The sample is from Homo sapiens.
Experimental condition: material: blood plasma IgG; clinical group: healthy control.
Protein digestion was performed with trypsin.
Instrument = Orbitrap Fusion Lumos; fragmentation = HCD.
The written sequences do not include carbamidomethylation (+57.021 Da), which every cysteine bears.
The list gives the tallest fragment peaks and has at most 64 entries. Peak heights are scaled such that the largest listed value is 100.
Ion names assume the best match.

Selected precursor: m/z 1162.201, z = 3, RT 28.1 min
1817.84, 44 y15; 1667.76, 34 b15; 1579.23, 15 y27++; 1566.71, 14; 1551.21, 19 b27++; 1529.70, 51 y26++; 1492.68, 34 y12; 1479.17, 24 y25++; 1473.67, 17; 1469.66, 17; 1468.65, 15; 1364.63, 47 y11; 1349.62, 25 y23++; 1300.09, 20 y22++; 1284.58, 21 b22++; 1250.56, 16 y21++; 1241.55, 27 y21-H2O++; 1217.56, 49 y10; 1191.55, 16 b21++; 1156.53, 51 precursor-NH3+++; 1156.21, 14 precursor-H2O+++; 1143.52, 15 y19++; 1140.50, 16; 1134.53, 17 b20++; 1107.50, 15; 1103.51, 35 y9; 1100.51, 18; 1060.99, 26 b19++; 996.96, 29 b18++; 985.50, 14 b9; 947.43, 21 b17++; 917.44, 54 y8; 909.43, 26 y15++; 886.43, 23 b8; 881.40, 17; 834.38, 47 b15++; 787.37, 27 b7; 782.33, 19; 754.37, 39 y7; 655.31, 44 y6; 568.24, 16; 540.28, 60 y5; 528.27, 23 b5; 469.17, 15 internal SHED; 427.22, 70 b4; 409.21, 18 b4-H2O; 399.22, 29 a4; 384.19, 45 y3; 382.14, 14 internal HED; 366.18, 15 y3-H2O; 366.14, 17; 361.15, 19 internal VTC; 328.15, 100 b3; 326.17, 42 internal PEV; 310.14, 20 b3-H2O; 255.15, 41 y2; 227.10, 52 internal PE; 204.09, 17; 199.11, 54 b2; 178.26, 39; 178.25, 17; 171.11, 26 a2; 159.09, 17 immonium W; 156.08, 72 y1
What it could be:
1. TPEVTCVVVDVSHEDPEVQFNWYVDGVEVH - very high
Intensity explained: 87%
Bonds covered: 21 of 29
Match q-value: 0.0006
Protein match: Immunoglobulin heavy constant gamma 2 (IGHG2, P01859)
Protein positions: 135-164
Species: Homo sapiens
Measured neutral mass: 3483.581 Da
Cleavage: one end was not made by the enzyme